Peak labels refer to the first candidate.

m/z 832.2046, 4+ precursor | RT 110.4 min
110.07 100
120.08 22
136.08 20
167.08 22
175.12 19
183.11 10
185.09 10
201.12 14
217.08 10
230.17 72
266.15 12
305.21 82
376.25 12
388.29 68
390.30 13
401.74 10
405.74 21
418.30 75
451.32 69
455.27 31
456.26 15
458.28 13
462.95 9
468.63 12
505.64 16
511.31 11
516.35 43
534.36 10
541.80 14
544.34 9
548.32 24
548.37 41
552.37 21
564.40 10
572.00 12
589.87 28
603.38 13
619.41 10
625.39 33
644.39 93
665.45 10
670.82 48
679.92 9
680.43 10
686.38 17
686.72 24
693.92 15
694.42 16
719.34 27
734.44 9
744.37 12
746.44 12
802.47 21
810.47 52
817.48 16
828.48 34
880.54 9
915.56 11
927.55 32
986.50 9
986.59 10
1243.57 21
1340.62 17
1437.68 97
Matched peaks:
y13 1437.68
b3 644.39
cleaved tag 305.21
b1 418.30
b5-H2O 810.47
y12++ 670.82
b5 828.48
b6 927.55
y13++ 719.34
y11 1243.57
y1 175.12
y12 1340.62
y4 456.26
a1 390.30
y7 744.37
y9 986.50
Hits:
1) (+304.21)-LPEPSVLSEVTK(+304.21)PPPC(+57.02)LENSSPPSR: 0.90
Formula: C134[13C]14H243N33[15N]4O46S; Calculated monoisotopic mass: 3324.7885 Da; Precursor error: +0.2 ppm; Share of listed intensity explained: 39%; Cleavages seen: 11 of 24; From protein: Protein phosphatase 1 regulatory subunit 12C (PPP1R12C, Q9BZL4); Species: Homo sapiens; Order not fixed by the main ion series: P2-E3, P4-S5, L7-K12, P15-C16, L17-E18, N19-S21, P22-S24

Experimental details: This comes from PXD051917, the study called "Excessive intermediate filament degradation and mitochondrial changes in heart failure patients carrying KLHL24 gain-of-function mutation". Sampled organism(s): Homo sapiens. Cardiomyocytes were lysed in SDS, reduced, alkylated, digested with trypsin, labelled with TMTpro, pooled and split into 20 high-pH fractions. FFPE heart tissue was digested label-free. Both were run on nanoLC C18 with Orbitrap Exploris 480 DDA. The protein sample was treated with trypsin for digestion. MS instrument: Orbitrap Exploris 480 | fragmentation: HCD.